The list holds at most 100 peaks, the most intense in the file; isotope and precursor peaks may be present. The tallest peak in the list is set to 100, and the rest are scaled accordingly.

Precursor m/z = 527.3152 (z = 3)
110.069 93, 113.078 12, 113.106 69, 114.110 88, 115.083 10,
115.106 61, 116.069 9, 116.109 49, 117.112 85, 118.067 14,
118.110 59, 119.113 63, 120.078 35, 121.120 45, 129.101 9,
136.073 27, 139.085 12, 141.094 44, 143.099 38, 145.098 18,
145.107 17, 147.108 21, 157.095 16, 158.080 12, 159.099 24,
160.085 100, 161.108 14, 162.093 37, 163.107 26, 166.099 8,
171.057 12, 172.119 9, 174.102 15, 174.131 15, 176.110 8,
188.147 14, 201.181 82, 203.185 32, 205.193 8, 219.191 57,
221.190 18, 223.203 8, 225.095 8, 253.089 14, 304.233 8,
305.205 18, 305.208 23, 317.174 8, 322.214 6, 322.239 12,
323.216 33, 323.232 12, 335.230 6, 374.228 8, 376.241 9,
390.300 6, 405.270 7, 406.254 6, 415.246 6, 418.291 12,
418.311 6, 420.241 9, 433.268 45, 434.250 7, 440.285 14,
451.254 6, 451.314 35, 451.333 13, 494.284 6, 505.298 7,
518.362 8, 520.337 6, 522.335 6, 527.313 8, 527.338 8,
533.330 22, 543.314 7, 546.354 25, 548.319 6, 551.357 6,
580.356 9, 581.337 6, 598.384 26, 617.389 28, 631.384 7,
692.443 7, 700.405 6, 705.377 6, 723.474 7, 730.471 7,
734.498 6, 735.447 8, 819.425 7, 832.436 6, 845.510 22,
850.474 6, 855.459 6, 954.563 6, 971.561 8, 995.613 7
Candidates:
- (+304.21)-QLALDHFK(+304.21)	very strong, 99%
Mods: an iTRAQ 8-plex tag on the N-terminus and an iTRAQ 8-plex tag on K8
Chemical formula: C59[13C]14H118N18[15N]2O18
Calculated monoisotopic mass: 1578.9343 Da
Intensity explained: 41%
Bond coverage: 7 of 7
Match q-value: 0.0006
Source protein: Atlastin-3 (Atl3, Q91YH5)
Position in protein: 392-399
Organism: Mus musculus
Precursor neutral mass: 1578.924 Da
Order taken from the database: none
Labelled peaks:
mz,ion
110.07,immonium H
113.11,reporter ion
114.11,reporter ion
115.11,reporter ion
116.11,reporter ion
117.11,reporter ion
118.11,reporter ion
119.11,reporter ion
121.12,reporter ion
405.27,a1
433.27,b1
451.31,y1
518.36,a2
527.31,precursor+++
546.35,b2
598.38,y2
617.39,b3
730.47,b4
735.45,y3
845.51,b5
850.47,y4

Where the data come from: Species: Mus musculus. Sample conditions: material: cultured fibroblast cells; time: 24 h treatment; medium: DMEM with 10% fetal bovine serum; mixed in run: normal NIH-3T3 and Ras-transformed NIH-3T3 cells treated with vehicle (DMSO), geldanamycin, PU-H71 or pochoxime A. Enzymatic digestion was performed using trypsin. Measured on TripleTOF 5600.